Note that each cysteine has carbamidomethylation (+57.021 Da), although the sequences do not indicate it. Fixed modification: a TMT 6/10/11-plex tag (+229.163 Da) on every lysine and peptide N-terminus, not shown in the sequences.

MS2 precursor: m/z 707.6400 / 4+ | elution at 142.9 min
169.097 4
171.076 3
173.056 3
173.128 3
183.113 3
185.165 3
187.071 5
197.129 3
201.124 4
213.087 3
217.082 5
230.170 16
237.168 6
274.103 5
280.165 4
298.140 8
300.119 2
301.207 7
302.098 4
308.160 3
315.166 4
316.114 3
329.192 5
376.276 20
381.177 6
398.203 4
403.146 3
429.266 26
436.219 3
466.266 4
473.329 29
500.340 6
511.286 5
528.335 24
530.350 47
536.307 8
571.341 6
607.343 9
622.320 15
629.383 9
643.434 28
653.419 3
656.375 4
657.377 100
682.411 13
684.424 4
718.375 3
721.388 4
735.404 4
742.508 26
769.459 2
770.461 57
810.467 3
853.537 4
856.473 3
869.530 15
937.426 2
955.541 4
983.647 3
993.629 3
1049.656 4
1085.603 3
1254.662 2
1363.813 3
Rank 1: AQVEIVTDGEEPAEM[+15.9949]IQVLGPK [75%]; AQVEIVTDGEEP[+15.9949]AEMIQVLGPK [15%]
From protein: Macrophage-capping protein (CAPG, P40121) | Protein positions: 206-227 | Species: Homo sapiens | Observed mass: 2826.531 Da
Peak labels for the leading candidate: 376.28 is y1, 473.33 is y2, 237.17 is y2^2+, 530.35 is y3, 643.43 is y4, 742.51 is y5, 983.65 is y7, 301.21 is b1, 429.27 is b2, 528.34 is b3, 657.38 is b4, 770.46 is b5, 869.53 is b6, 1085.60 is b8, 853.54 is y6-17, 1363.81 is y11-64, 500.34 is a3, 629.38 is a4, 169.10 is internal-PA, 173.06 is internal-DG, 173.13 is internal-VT-28, 183.11 is internal-VT-18, 187.07 is internal-GE, 201.12 is internal-VT, 217.08 is internal-TD, 274.10 is internal-TDG, 298.14 is internal-EPA, 302.10 is internal-DGE, 316.11 is internal-GEE, 403.15 is internal-TDGE, 230.17 is intact tag

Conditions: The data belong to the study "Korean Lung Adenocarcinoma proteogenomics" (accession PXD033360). Organism(s): Homo sapiens. Experimental condition: material: lung tissue; clinical group: never-smoker lung adenocarcinoma without EGFR or ALK alteration; extract: tryptic peptides, high-pH reversed-phase fraction, global proteome; fraction: 5. Peptides were produced with trypsin as the protease. Measured on Q Exactive (HCD).